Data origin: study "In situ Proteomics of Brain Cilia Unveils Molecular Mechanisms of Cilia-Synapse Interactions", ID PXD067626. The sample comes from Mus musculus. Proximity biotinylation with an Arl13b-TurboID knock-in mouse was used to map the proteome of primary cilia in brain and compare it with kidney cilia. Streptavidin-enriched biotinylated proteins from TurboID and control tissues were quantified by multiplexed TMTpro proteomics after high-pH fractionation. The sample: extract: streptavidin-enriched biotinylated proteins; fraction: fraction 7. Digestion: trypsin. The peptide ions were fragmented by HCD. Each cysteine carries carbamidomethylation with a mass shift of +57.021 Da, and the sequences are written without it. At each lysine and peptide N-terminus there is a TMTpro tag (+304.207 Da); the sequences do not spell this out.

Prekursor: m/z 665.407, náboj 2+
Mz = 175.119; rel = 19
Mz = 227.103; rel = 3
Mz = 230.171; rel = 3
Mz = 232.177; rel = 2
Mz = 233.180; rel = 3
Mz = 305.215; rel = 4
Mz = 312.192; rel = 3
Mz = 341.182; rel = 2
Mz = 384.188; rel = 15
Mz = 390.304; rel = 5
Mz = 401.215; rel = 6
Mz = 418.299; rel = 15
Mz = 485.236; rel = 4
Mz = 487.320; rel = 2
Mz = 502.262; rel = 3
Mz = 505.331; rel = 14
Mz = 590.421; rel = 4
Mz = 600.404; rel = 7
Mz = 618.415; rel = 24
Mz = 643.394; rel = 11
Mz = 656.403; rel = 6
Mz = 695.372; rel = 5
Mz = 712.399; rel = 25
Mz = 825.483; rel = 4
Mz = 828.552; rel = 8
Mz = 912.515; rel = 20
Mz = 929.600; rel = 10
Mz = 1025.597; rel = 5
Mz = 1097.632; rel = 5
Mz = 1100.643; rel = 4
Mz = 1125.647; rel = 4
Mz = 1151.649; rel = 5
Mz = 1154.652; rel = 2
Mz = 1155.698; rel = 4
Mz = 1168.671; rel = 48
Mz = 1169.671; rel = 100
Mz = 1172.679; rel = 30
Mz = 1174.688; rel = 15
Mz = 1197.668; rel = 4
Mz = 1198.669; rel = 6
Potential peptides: {"LSIPITPER": "confident, 99%"}
Mods: only the fixed ones
Chemical formula: C54[13C]7H105N13[15N]2O17
Calculated mass: 1328.7988 Da
Bond coverage: 6 of 8
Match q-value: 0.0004
Protein match: Eukaryotic translation initiation factor 3 subunit A (Eif3a, P23116)
Taxon: Mus musculus
Peak assignments: 175.12 [y1]; 227.10 [int. PE]; 305.22 [tag ion]; 312.19 [int. PIT]; 384.19 [y3-NH3]; 390.30 [a1]; 401.22 [y3]; 418.30 [b1]; 485.24 [y4-NH3]; 487.32 [b2-H2O]; 502.26 [y4]; 505.33 [b2]; 590.42 [a3]; 600.40 [b3-H2O]; 618.42 [b3]; 656.40 [prec-H2O++]; 695.37 [y6-NH3]; 712.40 [y6]; 825.48 [y7]; 828.55 [b5]; 912.52 [y8]; 929.60 [b6]; 1155.70 [b8]